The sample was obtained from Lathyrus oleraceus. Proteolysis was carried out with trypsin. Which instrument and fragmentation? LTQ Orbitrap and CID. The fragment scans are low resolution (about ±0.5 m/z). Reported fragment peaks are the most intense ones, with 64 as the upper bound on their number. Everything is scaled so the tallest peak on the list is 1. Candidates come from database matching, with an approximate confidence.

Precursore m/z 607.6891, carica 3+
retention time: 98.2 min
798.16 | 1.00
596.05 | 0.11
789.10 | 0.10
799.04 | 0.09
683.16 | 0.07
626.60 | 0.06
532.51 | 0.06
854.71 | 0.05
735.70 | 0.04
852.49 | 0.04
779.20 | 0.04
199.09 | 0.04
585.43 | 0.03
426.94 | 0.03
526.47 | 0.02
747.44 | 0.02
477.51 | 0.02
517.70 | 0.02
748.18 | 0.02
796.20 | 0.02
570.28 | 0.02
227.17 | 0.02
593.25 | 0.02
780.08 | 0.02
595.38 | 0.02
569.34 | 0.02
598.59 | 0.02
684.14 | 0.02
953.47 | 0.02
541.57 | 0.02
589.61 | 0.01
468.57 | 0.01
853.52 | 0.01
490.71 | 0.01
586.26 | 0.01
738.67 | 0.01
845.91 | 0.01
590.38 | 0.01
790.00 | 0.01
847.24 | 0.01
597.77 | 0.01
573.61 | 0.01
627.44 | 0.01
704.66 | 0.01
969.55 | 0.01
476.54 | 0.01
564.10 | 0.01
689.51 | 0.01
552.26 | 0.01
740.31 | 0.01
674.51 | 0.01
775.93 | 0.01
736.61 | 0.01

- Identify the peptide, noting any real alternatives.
  LITELGIKTPADKFFK
Match probability: 0.85
Other candidates: IITELGIKTPADKFFK, 0.15
These differ only by I and L, which have the same mass.

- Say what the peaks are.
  {"852.49": "y7", "426.94": "y7++", "477.51": "y8++", "626.60": "y11++", "683.16": "y12++", "747.44": "y13++", "798.16": "y14++", "854.71": "y15++", "570.28": "b5", "789.10": "y14-H2O++", "199.09": "a2", "853.52": "y7 isotope"}

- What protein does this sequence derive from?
  Bet v I/Major latex protein domain-containing protein (KIW84_044619, A0A9D4XGZ9, Pisum sativum), residues 49 to 64; it is shared, with other genes numbering 3.

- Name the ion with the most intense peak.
  Ion y14++ is the peak at m/z 798.16: the last 14 residues (TELGIKTPADKFFK), charge 2+.